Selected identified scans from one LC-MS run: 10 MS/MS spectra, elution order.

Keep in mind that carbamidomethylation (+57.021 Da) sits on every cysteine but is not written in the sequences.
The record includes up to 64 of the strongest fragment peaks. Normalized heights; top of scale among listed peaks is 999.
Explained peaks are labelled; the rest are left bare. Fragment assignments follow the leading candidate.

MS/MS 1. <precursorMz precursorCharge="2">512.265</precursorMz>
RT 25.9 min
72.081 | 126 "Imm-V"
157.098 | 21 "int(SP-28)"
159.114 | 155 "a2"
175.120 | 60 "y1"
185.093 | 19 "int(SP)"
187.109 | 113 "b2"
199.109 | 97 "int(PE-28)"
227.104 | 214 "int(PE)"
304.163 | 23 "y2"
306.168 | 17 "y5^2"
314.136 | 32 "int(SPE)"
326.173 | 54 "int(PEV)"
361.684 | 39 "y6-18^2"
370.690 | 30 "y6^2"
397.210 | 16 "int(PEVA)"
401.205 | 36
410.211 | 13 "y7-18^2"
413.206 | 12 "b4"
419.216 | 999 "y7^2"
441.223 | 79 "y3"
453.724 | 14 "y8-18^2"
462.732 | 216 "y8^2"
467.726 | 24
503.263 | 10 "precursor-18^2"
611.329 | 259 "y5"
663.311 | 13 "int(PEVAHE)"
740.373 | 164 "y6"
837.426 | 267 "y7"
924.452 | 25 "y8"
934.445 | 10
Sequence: VSPEVAHER [0.99]

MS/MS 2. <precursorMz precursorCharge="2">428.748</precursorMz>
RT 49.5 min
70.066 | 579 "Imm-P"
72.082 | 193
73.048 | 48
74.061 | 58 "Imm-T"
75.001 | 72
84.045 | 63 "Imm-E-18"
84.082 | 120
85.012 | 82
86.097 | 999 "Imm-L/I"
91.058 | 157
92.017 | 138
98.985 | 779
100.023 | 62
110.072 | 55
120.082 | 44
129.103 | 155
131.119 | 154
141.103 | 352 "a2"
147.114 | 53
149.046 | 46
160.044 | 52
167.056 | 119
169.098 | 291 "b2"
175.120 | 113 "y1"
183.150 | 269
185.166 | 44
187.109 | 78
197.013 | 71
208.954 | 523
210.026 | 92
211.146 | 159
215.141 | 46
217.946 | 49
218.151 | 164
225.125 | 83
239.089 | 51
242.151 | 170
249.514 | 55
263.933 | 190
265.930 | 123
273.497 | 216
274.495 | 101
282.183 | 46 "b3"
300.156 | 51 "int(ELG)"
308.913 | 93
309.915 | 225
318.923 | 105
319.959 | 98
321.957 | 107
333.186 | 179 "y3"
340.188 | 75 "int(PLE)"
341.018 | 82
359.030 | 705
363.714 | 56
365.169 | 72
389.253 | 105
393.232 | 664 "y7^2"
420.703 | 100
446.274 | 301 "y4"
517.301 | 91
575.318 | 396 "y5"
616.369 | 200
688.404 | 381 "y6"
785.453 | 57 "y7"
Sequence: APLELGTR [0.99]

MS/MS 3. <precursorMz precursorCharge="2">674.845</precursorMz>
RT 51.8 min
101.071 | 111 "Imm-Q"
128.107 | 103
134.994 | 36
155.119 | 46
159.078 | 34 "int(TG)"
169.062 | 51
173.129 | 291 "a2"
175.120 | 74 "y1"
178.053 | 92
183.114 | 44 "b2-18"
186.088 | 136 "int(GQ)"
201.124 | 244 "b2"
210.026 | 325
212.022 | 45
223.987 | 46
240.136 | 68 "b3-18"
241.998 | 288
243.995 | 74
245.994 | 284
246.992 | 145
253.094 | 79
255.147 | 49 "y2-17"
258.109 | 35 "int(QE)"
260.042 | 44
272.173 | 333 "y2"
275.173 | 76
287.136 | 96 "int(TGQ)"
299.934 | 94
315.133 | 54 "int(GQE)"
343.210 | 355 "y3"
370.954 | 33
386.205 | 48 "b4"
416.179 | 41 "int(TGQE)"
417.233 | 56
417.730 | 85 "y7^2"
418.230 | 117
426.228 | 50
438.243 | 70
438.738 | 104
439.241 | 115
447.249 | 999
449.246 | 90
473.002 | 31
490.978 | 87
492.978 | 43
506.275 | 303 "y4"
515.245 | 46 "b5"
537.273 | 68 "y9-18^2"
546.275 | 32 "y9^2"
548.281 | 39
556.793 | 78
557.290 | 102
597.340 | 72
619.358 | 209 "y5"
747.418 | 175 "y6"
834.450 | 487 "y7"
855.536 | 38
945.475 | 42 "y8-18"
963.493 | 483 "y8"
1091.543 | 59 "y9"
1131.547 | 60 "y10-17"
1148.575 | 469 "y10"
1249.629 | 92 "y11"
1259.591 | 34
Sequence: VTGQESQLYAPR [0.99]

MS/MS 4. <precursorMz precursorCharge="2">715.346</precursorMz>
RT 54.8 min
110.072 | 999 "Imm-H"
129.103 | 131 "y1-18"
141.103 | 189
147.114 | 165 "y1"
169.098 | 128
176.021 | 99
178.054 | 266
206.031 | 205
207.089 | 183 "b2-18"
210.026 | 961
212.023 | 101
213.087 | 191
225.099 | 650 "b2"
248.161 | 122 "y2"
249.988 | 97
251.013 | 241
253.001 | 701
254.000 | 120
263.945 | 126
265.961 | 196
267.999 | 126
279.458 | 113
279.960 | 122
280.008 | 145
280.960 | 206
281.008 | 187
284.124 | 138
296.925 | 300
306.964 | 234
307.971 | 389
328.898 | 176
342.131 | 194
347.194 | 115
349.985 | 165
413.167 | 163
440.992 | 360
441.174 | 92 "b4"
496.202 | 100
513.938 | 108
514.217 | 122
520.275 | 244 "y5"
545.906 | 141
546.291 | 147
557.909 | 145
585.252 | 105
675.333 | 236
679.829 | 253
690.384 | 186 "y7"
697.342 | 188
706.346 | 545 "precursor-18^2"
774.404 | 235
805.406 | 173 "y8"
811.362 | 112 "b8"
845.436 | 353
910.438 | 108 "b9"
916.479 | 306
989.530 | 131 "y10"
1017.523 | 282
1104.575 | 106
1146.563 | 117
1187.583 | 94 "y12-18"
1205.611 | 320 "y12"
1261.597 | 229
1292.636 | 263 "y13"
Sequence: HSTDALDAVGNTTK [0.98]
Further peaks fit a co-eluting peptide: APDETAAVEAQAEK, charge 2, m/z 715.34; its peaks: b2 169.098, b3 284.124, y3 347.194, b4 413.167, b5 514.217, y5 546.291, b6 585.252, y6 675.333, y7 774.404, y8 845.436, y9 916.479, y10 1017.523, y11 1146.563, y12 1261.597

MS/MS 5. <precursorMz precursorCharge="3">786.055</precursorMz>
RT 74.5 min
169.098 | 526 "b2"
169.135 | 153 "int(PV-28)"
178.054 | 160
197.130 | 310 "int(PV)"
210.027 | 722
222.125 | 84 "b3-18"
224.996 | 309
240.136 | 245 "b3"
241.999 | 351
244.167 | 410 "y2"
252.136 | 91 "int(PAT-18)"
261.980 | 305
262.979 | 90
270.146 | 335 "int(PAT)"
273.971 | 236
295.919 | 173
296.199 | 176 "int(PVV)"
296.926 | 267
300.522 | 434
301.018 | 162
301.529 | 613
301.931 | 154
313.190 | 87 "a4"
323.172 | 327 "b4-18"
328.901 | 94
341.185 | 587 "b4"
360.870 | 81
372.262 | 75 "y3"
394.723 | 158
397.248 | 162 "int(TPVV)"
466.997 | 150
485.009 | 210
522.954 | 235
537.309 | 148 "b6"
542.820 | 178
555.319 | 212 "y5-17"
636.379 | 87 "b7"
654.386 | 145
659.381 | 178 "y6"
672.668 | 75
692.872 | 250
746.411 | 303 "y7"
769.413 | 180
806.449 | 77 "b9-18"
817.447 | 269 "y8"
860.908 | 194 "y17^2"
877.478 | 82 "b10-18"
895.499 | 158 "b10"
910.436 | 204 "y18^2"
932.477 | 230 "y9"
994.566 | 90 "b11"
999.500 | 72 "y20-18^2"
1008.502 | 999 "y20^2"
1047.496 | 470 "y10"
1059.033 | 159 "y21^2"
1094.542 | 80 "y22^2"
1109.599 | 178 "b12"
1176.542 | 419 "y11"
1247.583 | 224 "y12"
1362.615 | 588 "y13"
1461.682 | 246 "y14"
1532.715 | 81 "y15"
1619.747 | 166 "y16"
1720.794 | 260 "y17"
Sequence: APATPVVTSAVDAEDDASSEAKPK [0.99]

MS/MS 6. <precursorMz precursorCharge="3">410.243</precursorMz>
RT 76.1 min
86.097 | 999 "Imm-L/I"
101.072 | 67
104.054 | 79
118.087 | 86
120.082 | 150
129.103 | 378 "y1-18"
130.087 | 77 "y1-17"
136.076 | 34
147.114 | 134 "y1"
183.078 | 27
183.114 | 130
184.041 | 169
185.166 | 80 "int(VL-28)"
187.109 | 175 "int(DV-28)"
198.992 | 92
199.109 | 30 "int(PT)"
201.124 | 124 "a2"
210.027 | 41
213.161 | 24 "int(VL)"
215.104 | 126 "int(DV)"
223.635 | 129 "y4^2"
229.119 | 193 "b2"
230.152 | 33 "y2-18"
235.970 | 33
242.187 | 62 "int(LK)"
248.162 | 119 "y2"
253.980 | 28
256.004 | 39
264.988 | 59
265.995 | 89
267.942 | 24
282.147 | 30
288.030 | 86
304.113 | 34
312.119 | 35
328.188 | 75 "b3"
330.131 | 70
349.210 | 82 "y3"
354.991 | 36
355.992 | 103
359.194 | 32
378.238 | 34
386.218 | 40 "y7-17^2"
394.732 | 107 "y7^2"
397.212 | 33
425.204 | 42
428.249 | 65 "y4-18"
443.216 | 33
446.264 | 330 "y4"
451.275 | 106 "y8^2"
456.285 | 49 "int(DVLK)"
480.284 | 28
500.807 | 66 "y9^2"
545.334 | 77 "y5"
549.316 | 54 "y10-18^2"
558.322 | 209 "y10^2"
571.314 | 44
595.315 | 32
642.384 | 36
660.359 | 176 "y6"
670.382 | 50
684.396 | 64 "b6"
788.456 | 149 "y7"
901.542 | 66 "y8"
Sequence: LDVLKDVPTTK [0.99]

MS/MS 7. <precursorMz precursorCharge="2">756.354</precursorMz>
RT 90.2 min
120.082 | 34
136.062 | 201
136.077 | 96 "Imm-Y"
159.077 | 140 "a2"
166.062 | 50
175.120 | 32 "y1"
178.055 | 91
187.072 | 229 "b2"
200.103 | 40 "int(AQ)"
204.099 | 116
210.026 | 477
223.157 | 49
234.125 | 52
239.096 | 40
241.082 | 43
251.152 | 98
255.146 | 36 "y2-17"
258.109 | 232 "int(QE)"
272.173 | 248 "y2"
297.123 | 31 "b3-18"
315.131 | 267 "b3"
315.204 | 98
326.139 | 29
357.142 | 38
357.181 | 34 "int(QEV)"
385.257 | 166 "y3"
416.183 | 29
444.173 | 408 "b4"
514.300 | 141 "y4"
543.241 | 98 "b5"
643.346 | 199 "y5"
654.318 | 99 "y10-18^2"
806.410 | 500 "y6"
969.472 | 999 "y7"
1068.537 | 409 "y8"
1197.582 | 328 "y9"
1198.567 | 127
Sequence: DAQEVYYEELPR [0.99]

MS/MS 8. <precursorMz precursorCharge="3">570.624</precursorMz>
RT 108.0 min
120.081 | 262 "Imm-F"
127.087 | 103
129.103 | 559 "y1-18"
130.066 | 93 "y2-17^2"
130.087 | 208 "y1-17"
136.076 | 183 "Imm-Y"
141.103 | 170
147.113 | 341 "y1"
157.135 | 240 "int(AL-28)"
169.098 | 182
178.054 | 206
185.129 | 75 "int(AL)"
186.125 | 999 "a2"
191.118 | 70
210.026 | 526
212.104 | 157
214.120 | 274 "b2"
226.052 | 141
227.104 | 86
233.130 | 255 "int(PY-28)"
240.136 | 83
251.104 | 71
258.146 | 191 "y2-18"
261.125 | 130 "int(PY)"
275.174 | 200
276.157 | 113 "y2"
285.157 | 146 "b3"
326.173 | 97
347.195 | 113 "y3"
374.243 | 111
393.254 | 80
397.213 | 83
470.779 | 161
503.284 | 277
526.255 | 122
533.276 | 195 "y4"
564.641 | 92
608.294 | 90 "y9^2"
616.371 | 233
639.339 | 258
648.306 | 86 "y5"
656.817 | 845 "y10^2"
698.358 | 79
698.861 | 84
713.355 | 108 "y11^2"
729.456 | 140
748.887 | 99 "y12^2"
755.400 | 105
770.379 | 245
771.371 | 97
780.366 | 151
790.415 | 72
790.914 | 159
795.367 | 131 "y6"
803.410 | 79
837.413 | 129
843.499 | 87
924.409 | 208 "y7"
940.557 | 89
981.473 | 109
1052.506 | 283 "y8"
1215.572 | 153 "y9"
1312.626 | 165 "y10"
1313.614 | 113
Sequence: NVALPYKEFDWAEK [0.99]
Further peaks fit a co-eluting peptide: IPEVAEMPNLIEVQK, charge 3, m/z 570.64; its peaks: y2 275.174, y3 374.243, y4 503.284, y5 616.371, b6 639.339, y6 729.456, b7 770.379, y7 843.499, y8 940.557, b9 981.473

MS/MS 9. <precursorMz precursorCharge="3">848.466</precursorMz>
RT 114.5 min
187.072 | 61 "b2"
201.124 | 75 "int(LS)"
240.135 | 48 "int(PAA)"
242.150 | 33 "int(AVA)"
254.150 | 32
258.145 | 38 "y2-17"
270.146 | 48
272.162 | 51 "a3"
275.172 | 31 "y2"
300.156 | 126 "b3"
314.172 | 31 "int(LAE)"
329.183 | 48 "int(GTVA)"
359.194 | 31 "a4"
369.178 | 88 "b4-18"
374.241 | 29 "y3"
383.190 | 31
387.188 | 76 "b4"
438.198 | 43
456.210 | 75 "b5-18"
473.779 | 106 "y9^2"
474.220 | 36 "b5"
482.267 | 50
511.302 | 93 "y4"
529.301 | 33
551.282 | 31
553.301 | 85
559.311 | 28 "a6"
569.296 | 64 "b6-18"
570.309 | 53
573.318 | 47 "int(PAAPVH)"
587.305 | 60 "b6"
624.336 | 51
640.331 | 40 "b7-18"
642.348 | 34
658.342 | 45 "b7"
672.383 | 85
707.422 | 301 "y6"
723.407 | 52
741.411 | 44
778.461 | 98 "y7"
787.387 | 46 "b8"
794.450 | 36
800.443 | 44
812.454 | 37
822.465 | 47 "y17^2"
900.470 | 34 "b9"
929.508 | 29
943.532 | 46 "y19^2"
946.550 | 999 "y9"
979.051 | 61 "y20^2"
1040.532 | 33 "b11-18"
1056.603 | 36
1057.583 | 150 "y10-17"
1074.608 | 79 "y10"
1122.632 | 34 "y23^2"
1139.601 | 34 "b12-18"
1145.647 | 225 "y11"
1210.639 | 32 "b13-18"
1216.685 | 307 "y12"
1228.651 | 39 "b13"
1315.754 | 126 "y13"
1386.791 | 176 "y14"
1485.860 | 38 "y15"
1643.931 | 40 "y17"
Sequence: ADLSSLAELGTVAVAAQPAAPVHVQK [0.99]

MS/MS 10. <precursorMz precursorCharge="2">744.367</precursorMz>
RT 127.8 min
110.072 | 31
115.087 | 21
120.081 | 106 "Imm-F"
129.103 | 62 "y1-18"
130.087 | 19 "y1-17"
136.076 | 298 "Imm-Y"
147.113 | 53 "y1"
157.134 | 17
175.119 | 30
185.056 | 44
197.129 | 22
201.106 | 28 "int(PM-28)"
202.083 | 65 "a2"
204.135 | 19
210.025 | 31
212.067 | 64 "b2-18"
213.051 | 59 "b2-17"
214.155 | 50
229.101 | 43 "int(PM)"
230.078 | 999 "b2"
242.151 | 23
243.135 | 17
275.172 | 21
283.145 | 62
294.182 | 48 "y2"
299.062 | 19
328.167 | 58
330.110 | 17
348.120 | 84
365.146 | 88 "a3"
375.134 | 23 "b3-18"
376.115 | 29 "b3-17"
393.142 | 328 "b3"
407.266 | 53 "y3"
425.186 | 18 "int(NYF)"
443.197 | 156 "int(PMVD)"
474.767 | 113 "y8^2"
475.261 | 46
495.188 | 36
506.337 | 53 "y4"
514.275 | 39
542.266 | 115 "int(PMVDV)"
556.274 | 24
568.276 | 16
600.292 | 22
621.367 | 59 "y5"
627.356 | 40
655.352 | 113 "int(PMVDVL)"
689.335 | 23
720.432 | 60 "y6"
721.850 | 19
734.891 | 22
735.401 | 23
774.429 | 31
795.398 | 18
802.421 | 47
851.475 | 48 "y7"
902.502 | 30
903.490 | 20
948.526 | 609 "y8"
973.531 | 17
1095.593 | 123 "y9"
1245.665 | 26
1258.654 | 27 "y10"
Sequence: DNYFPMVDVLFK [0.99]

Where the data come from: Protease used: trypsin. Spectrometer: Q Exactive.